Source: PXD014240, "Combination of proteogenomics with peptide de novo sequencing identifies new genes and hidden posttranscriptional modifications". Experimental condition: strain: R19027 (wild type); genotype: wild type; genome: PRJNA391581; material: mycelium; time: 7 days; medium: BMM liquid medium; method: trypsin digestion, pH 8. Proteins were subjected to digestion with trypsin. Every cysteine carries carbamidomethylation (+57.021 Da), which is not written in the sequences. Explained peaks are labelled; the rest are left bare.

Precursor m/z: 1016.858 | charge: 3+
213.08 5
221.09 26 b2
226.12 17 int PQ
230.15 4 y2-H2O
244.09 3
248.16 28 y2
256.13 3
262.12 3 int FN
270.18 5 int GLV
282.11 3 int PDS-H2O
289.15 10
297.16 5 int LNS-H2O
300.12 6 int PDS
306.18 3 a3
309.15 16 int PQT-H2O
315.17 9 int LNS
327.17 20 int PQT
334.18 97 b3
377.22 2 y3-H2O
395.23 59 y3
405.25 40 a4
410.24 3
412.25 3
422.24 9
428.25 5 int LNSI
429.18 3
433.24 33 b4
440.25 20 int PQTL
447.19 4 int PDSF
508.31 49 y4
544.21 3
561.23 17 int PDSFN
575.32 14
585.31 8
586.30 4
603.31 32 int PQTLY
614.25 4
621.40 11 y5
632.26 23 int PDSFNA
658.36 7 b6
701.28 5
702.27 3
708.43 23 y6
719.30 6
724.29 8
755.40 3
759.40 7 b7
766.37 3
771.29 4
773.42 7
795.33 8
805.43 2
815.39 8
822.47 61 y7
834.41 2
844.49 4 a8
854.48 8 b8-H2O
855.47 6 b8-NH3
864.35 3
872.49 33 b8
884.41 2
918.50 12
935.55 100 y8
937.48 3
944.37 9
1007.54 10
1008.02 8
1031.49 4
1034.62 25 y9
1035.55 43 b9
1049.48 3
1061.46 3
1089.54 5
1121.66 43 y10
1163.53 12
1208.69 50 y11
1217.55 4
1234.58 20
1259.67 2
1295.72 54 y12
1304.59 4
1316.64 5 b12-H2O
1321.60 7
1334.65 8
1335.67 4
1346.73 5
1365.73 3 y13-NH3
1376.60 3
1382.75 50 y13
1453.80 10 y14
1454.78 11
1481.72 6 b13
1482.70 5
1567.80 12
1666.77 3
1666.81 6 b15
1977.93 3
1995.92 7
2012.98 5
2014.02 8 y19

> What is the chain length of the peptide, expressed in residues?
It has 28 residues.

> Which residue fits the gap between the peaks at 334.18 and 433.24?
Between the peaks lies a gap of 99.06, matching valine (V), for which the residue mass is 99.07.

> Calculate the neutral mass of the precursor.
The expression (m/z − 1.00728) × 3 evaluates to 3047.552 Da.

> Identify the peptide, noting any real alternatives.
YGLVPQTLYPDSFNASSSSVLNSIIFTK
Estimated confidence: 0.99

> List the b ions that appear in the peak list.
b2, b3, b4, b6, b7, b8, b9, b13 and b15.

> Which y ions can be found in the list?
y2, y3, y4, y5, y6, y7, y8, y9, y10, y11, y12, y13, y14 and y19.